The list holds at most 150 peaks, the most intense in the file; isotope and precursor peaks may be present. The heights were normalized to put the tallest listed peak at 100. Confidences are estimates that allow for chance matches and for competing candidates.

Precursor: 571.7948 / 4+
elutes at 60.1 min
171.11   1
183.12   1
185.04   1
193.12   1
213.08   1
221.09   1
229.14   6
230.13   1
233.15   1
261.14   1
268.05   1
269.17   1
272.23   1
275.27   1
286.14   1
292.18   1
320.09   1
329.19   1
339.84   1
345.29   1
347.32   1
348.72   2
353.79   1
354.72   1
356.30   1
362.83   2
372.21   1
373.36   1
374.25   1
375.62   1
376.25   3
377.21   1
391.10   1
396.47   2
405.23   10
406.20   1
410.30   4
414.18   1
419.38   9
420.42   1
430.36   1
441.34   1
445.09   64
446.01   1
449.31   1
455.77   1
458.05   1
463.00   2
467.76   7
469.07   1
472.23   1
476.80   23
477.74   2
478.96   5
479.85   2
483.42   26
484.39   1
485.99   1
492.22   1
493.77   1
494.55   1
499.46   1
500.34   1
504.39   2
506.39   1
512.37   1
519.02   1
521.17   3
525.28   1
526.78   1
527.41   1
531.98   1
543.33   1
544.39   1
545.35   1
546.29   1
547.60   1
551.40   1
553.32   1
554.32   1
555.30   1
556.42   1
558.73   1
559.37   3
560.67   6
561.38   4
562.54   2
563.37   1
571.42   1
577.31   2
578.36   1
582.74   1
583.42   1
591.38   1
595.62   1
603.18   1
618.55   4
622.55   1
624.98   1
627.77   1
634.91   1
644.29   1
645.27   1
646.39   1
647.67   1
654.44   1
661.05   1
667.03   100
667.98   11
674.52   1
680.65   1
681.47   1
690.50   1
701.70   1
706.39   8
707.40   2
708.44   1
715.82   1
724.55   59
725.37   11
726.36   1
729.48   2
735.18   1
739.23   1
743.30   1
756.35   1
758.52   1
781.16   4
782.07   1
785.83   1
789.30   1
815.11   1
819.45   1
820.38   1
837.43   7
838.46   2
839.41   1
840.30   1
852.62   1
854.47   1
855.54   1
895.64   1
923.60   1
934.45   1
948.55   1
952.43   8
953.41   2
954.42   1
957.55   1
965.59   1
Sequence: ERYGAFIDPDLRPFEGVFR (confidence 99%)
Mods: none
Elemental formula: C106H154N28O29
Monoisotopic mass: 2283.1437 Da
Precursor error: +2.8 ppm
Neutral mass: 2283.150 Da
Fragment ions: 618.55 is y10^2+, 667.03 is y11^2+, 445.09 is y11^3+, 724.55 is y12^2+, 483.42 is y12^3+, 781.16 is y13^2+, 521.17 is y13^3+, 577.31 is b5, 837.43 is b7, 419.38 is b7^2+, 952.43 is b8, 476.80 is b8^2+, 559.37 is b5-H2O, 706.39 is b6-H2O, 578.36 is b5 M+1, 707.40 is b6-H2O M+1, 838.46 is b7 M+1, 953.41 is b8 M+1

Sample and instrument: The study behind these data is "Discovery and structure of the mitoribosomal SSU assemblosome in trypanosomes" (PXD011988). The material is from Trypanosoma brucei brucei TREU927. Experimental condition: strain: TREU927; material: affinity-purified mitoribosomal small subunit assembly intermediate. Proteolysis: trypsin. The instrument used was LTQ Orbitrap Elite. Fragment masses are of low resolution, good to about 0.5 m/z.